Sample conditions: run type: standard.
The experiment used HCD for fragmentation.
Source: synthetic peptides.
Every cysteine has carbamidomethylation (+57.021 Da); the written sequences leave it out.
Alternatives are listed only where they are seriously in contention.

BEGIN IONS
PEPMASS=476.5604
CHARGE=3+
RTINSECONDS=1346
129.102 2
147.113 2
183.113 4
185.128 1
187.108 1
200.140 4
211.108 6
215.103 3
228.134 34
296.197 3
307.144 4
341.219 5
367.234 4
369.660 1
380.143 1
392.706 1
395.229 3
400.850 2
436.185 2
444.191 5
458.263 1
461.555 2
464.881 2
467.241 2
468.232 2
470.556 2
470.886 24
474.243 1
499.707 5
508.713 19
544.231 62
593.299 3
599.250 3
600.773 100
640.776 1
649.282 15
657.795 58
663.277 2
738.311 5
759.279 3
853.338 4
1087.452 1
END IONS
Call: LNIAEKCYECK - high
PTMs: only the fixed ones; Observed mass: 1426.659 Da
Ion assignments: y1-H2O = 129.102, y1 = 147.113, internal IA = 185.128, a2 = 200.140, b2-NH3 = 211.108, b2 = 228.134, y2 = 307.144, b3 = 341.219, y5++ = 380.143, b4-NH3 = 395.229, y9+++ = 400.850, y3 = 436.185, y6++ = 444.191, precursor-H2O+++ = 470.556, precursor-NH3+++ = 470.886, y7-H2O++ = 499.707, y7++ = 508.713, y8++ = 544.231, y4 = 599.250, y9++ = 600.773, y10-NH3++ = 649.282, y10++ = 657.795, y5 = 759.279, y8 = 1087.452